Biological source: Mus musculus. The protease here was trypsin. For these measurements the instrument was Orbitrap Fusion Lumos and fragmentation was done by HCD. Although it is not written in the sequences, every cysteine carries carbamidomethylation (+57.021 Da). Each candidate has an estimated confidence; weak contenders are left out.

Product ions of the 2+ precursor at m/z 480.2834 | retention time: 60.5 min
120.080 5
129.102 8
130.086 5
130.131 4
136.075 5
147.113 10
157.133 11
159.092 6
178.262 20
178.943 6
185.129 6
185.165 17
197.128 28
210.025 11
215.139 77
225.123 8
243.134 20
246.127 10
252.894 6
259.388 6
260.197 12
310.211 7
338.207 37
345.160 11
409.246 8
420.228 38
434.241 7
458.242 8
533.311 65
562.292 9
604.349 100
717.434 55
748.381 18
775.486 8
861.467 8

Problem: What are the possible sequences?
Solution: ELLALCLK, high

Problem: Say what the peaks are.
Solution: 604.349 (y5), 215.139 (a2), 533.311 (y4), 717.434 (y6), 420.228 (y3), 338.207 (b3-H2O), 243.134 (b2), 260.197 (y2), 345.160 (internal-ALC), 157.133 (internal-LA-CO), 147.113 (y1), 458.242 (internal-LALC), 409.246 (b4-H2O), 225.123 (b2-H2O), 129.102 (y1-H2O), 185.129 (internal-LA), 130.086 (y1-NH3)

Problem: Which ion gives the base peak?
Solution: The peak at m/z 604.349 comes from y5, that is, the last 5 residues (ALCLK), charge 1+.

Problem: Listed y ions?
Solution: y1, y2, y3, y4, y5 and y6.